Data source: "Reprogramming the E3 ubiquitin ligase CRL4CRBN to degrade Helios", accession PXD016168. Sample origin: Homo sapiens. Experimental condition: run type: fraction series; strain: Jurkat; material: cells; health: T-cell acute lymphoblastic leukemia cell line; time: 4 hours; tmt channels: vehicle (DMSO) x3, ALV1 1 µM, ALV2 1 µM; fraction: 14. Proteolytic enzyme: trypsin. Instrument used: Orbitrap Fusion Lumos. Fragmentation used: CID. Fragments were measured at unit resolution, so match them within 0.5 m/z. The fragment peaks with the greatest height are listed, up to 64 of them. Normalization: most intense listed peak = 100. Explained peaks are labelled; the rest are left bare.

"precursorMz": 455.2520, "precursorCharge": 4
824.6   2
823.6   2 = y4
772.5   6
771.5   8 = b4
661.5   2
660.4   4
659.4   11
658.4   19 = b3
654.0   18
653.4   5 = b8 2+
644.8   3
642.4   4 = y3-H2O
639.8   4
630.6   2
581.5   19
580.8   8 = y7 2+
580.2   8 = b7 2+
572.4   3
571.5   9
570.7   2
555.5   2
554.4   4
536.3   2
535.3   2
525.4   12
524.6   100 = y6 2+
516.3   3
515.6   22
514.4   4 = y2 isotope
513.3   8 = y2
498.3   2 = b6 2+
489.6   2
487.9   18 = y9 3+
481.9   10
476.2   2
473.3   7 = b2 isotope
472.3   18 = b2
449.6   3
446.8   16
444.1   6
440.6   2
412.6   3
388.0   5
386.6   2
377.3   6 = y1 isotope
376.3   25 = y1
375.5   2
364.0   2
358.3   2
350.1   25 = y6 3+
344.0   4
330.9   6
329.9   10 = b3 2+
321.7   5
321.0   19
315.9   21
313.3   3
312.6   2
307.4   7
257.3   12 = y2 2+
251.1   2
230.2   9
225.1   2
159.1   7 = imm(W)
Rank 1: [TMT6plex]-QNWLHSYFHK[TMT6plex] (confident)
Formula: C81[13C]8H126N20[15N]2O19
Calculated mass: 1816.9779 Da
Intensity explained: 52%
From protein: Tyrosyl-DNA phosphodiesterase 1 (TDP1, Q9NUW8)
Protein positions: 470-479
Protein's organism: Homo sapiens
Stretches of unproven order: H5-S6